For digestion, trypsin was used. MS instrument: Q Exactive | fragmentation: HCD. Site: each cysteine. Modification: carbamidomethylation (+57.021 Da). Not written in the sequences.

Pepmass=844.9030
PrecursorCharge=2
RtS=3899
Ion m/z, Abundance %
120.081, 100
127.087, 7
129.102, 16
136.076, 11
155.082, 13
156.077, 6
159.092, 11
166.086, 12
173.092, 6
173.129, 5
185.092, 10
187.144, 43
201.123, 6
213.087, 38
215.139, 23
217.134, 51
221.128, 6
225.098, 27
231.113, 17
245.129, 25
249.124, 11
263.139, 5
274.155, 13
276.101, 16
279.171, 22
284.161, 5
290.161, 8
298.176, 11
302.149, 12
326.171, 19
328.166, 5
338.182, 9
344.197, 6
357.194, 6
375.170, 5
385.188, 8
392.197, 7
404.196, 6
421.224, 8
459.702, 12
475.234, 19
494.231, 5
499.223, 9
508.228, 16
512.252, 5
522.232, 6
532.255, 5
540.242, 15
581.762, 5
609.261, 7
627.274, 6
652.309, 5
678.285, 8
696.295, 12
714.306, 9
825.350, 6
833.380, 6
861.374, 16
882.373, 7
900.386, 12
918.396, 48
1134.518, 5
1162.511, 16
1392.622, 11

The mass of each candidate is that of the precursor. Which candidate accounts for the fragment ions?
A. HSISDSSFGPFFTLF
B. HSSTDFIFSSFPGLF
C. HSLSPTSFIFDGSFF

A - HSISDSSFGPFFTLF.

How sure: confident, 99%
Peak labels: 120.081 [imm F] | 217.134 [int PF-CO] | 918.396 [b9] | 187.144 [int TL-CO] | 225.098 [b2] | 245.129 [int PF] | 215.139 [int TL] | 279.171 [y2] | 231.113 [int FT-H2O] | 508.228 [b10(2+)] | 1162.511 [b11] | 861.374 [b8] | 540.242 [b5] | 155.082 [int GP] | 696.295 [b7-H2O] | 166.086 [y1] | 302.149 [int FGP] | 459.702 [b9(2+)] | 900.386 [b9-H2O] | 1392.622 [b13-H2O] | 249.124 [int FT] | 499.223 [b10-H2O(2+)] | 338.182 [b3] | 714.306 [b7] | 609.261 [b6-H2O] | 392.197 [int PFF] | 127.087 [int GP-CO] | 627.274 [b6] | 201.123 [int SI] | 833.380 [a8] | 522.232 [b5-H2O] | 221.128 [int FT-CO] | 1134.518 [a11] | 173.129 [int SI-CO] | 581.762 [b11(2+)]